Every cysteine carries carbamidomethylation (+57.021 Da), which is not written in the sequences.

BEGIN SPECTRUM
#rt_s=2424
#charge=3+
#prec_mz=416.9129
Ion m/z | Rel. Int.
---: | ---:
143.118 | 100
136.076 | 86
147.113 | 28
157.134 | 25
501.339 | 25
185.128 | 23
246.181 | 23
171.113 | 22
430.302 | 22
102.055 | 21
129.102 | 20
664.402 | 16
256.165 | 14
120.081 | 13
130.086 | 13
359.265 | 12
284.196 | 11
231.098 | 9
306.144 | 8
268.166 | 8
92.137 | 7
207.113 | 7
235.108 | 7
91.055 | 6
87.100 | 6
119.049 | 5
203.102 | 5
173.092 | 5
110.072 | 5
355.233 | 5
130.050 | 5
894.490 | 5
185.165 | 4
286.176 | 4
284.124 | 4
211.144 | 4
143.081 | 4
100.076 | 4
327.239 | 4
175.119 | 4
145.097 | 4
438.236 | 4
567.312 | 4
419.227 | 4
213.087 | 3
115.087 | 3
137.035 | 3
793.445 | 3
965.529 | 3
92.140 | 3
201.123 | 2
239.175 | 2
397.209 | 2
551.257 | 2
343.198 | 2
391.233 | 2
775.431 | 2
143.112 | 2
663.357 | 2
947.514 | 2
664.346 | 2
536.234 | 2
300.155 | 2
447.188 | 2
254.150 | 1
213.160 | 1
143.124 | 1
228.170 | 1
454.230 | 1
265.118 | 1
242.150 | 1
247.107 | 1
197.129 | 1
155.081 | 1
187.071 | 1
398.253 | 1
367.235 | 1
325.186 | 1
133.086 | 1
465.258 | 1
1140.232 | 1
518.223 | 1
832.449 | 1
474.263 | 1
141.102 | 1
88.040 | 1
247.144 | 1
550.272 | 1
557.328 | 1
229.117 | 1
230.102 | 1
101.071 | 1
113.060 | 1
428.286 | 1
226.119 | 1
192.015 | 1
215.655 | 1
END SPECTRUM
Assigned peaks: 147.113 (y1 +K); 246.181 (y2 +V); 359.265 (y3 +L); 430.302 (y4 +A); 215.655 (y4^2); 501.339 (y5 +A); 664.402 (y6 +Y); 793.445 (y7 +E); 894.490 (y8 +T); 965.529 (y9 +A); 171.113 (b2 +GI); 284.196 (b3 +L); 355.233 (b4 +A); 129.102 (y1-18); 130.086 (y1-17); 228.170 (y2-18); 775.431 (y7-18); 947.514 (y9-18); 474.263 (y9-18^2); 567.312 (b6-18); 143.118 (a2); 327.239 (a4); 115.087 (int AA-28); 143.081 (int AA); 145.097 (int AT-28); 155.081 (int AT-18); 157.134 (int LA-28); 173.092 (int AT); 185.128 (int LA); 185.165 (int LV-28); 203.102 (int TE-28); 207.113 (int YA-28); 213.087 (int TE-18); 213.160 (int LV); 231.098 (int TE); 235.108 (int YA); 256.165 (int AAL); 268.166 (int LAT-18); 286.176 (int LAT); 306.144 (int YAA); 419.227 (int YAAL); 102.055 (Imm-E); 136.076 (Imm-Y)
Best hit: GILATEYAALVK (confidence 99%)
Mods: none | Precursor mass error: +3.5 ppm | Share of listed intensity explained: 82% | Backbone bonds with an ion: 10 of 11 | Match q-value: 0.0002 | Order not fixed by the main ion series: G1-I2

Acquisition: organism=Roseburia intestinalis L1-82. Sample conditions: strain: L1-82; genome: PRJNA30005; medium: YCFA with 0.5% glucose; time: mid-exponential phase. Peptides were generated by digestion with trypsin. MS instrument: Q Exactive | fragmentation: HCD.